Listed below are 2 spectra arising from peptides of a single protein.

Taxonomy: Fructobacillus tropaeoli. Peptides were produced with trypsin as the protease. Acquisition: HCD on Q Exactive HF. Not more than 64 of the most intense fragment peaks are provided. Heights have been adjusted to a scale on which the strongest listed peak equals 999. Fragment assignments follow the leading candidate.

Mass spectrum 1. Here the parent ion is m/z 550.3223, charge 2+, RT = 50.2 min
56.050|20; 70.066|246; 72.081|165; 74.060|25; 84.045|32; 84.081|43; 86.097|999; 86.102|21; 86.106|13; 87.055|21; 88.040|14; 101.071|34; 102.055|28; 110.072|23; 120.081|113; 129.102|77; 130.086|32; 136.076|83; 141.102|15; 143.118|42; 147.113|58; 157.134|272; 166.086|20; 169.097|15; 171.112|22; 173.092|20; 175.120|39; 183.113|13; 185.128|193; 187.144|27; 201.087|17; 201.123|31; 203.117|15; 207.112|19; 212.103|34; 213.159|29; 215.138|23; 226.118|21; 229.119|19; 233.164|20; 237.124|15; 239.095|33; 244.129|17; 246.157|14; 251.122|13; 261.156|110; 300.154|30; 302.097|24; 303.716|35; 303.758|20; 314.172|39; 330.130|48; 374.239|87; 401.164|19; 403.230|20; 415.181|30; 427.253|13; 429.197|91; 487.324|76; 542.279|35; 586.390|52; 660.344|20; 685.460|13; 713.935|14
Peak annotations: V immonium = 72.081, K-NH3 immonium = 84.081, L/I immonium = 86.097, N immonium = 87.055, D immonium = 88.040, y1-H2O = 129.102, y1-NH3 = 130.086, y1 = 147.113, a2 = 157.134, b2 = 185.128, int(VI) = 213.159, y2-NH3 = 244.129, y2 = 261.156, b3 = 300.154, int(ADD) = 302.097, int(DVV) = 314.172, int(DDV) = 330.130, y3 = 374.239, int(ADDV) = 401.164, b4 = 415.181, int(DVVI) = 427.253, int(DDVV) = 429.197, y4 = 487.324, y5 = 586.390, y6 = 685.460
Top hit: LADDVVIINK (firm, 99%)

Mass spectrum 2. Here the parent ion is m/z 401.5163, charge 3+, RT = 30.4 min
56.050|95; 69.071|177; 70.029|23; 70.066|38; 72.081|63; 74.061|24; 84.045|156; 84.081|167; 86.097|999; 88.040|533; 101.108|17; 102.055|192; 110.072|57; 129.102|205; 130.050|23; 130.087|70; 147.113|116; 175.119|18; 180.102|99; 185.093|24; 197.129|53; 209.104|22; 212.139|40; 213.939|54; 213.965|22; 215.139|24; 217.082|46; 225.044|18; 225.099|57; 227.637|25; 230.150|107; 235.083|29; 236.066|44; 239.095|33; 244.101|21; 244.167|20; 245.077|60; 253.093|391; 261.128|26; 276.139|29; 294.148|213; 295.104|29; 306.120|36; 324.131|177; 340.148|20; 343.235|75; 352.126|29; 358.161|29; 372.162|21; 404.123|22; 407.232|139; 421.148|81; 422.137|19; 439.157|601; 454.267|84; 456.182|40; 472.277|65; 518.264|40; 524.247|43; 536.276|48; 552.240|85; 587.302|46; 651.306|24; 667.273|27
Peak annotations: y1++ = 74.061, E-H2O immonium = 84.045, K-NH3 immonium = 84.081, L/I immonium = 86.097, a1 = 88.040, K immonium = 101.108, E immonium = 102.055, H immonium = 110.072, y1-H2O = 129.102, y1-NH3 = 130.087, y1 = 147.113, int(HA) = 209.104, int(DE-CO) = 217.082, a2 = 225.099, y2-CH4SO = 230.150, b2-H2O = 235.083, int(DE) = 245.077, b2 = 253.093, int(LM(ox)) = 261.128, y2-H2O = 276.139, y2 = 294.148, b3-H2O = 306.120, b3 = 324.131, int(IDE-H2O) = 340.148, y3-CH4SO = 343.235, int(IDE) = 358.161, y3 = 407.232, b4-H2O = 421.148, b4 = 439.157, y4-CH4SO = 472.277, y4-H2O = 518.264, a5 = 524.247, y4 = 536.276, b5 = 552.240, y5-CH4SO = 587.302, y5 = 651.306, b6 = 667.273
Top hit: DHADIDELM(ox)K (firm, 99%)

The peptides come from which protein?
ABC transporter ATP-binding protein (FTRO_0070210, A0A3F3HC81).

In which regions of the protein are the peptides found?
DHADIDELMK (106-115), LADDVVIINK (197-206).

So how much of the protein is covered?
Coverage 7% (20/303 residues).